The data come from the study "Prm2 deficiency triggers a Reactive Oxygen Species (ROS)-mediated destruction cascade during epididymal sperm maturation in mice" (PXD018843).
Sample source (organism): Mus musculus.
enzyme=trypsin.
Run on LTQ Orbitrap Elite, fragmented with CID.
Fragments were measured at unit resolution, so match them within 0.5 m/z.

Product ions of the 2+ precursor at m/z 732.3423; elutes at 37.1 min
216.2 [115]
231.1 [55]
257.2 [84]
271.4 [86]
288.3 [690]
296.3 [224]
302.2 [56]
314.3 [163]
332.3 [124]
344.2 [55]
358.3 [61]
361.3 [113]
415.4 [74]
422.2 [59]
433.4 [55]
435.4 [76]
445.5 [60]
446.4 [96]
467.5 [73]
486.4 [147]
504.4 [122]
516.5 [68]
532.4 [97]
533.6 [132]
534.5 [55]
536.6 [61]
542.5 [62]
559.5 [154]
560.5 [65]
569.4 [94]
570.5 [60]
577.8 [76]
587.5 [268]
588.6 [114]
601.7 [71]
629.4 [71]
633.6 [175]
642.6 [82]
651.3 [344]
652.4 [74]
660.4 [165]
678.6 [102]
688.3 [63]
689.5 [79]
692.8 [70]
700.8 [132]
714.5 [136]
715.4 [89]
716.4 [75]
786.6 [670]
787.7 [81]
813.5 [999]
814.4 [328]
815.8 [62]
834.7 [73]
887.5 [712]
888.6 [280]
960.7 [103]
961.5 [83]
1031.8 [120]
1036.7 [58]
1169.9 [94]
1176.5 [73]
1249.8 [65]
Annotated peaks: {"y7": 813.5, "y2": 288.3, "b6": 651.3, "y7 13C": 814.4, "b3-H2O": 314.3, "b5-H2O": 486.4, "b3": 332.3, "b5": 504.4, "y9": 1031.8, "y8": 960.7, "y4": 532.4, "y2-NH3": 271.4, "b6 13C": 652.4, "b4-H2O": 415.4, "b11": 1176.5, "y5": 629.4, "y9++": 516.5, "b4": 433.4}
Top candidate: PSFTAM(+15.99)PSPEDLR
Posterior probability: 99%
Runners-up: nothing close
Mods: oxidation on M6 | Formula: C63H98N16O22S | Error: -4.2 ppm | Intensity explained: 40% | Cleavages seen: 7 of 12 | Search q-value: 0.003 | Protein: Protein MENT (Ment, Q569E4) | Location: 197-209 | Species: Mus musculus | Measured neutral mass: 1462.670 Da